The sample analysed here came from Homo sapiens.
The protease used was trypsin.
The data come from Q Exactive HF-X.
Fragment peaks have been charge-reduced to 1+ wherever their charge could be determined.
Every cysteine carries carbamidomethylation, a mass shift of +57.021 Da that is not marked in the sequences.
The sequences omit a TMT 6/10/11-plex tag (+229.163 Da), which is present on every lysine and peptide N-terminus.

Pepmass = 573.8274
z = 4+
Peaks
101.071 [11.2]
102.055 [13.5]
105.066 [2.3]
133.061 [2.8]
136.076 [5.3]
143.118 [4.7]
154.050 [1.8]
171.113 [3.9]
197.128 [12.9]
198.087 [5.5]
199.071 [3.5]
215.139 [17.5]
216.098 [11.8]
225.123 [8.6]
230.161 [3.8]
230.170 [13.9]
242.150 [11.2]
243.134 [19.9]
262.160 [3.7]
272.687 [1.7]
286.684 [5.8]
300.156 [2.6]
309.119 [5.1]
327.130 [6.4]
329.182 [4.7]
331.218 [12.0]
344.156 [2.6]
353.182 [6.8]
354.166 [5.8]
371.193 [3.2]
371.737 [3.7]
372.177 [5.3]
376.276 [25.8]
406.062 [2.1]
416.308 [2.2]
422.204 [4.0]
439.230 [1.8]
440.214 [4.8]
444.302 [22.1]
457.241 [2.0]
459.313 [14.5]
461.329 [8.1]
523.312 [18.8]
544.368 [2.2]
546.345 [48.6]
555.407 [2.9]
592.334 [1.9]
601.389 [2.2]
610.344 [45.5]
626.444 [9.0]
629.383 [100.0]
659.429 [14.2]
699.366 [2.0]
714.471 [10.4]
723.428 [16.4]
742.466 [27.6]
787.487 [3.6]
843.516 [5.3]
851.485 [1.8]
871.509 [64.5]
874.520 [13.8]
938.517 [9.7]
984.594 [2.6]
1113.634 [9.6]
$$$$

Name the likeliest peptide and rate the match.
TLQGLEIELQSQLSM[Oxidation]K
Certainty: 0.85
Alternative assignments: TIQGLEIELQSQLSM[Oxidation]K (confidence 0.15)
Leucine and isoleucine cannot be told apart here.

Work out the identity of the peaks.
{"376.28": "y1", "523.31": "y2", "262.16": "y2^2+", "610.34": "y3", "723.43": "y4", "851.49": "y5", "938.52": "y6", "331.22": "b1", "444.30": "b2", "629.38": "b4", "742.47": "b5", "871.51": "b6", "984.59": "b7", "1113.63": "b8", "459.31": "y2-CH4SO", "230.16": "y2-CH4SO^2+", "546.35": "y3-CH4SO", "592.33": "y3-H2O", "659.43": "y4-CH4SO", "787.49": "y5-CH4SO", "874.52": "y6-CH4SO", "416.31": "a2", "544.37": "a3", "601.39": "a4", "714.47": "a5", "843.52": "a6", "143.12": "internal GL-CO", "171.11": "internal GL", "198.09": "internal QS-H2O", "215.14": "internal LE-CO", "216.10": "internal QS", "225.12": "internal LE-H2O", "242.15": "internal LQ", "243.13": "internal LE", "300.16": "internal GLE", "329.18": "internal LQS", "344.16": "internal QSQ", "353.18": "internal ELQ-H2O", "354.17": "internal EIE-H2O", "371.19": "internal ELQ", "372.18": "internal EIE", "457.24": "internal LQSQ", "101.07": "imm. Q", "102.06": "imm. E", "230.17": "intact tag"}

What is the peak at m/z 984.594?
For m/z 984.594, the assignment is b7: the first 7 residues (TLQGLEI), charge 1+.

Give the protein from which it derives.
Keratin, type I cytoskeletal 19 (KRT19, P08727), residues 302 to 317 (not unique: other genes encoding it, 1).